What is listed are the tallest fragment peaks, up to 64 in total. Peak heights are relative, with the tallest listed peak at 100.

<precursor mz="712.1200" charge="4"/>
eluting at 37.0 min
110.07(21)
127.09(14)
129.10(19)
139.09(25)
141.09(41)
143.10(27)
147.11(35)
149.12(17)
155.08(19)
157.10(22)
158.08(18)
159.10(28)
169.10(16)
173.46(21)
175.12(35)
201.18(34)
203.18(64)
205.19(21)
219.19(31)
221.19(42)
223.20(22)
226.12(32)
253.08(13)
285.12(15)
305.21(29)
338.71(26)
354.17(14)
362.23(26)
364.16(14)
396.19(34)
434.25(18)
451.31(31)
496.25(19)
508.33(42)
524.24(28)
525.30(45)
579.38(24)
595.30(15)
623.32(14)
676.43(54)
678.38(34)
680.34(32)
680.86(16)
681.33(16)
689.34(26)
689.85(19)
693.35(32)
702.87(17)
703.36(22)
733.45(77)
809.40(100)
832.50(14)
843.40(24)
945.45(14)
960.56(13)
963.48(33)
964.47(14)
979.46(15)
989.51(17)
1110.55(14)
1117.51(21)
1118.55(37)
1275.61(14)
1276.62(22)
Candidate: [+304.2054]-GYP[+15.9949]GNP[+15.9949]GPAGAAGAP[+15.9949]GP[+15.9949]QGAVGPAGK[+304.2054]
Estimated confidence: 0.20
Other candidates: [+304.2054]-GYP[+15.9949]GNP[+15.9949]GP[+15.9949]AGAAGAP[+15.9949]GPQGAVGPAGK[+304.2054] 0.15; none of these 0.65
Too few site-determining ions to place the modification firmly.
Matched peaks (best match): 285.12 -> internal P[+15.9949]GN, 305.21 -> intact tag, 338.71 -> y4++, 362.23 -> b1, 396.19 -> internal P[+15.9949]GPAG, 451.31 -> y1, 508.33 -> y2, 525.30 -> b2, 579.38 -> y3, 676.43 -> y4, 733.45 -> y5, 809.40 -> b5, 832.50 -> y6, 960.56 -> y8, 979.46 -> b7, 1275.61 -> b11

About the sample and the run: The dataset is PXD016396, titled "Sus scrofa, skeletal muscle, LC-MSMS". This one is from Sus scrofa domesticus. Peptides were produced with trypsin as the protease. The instrument was Orbitrap Fusion, and the fragmentation method was HCD.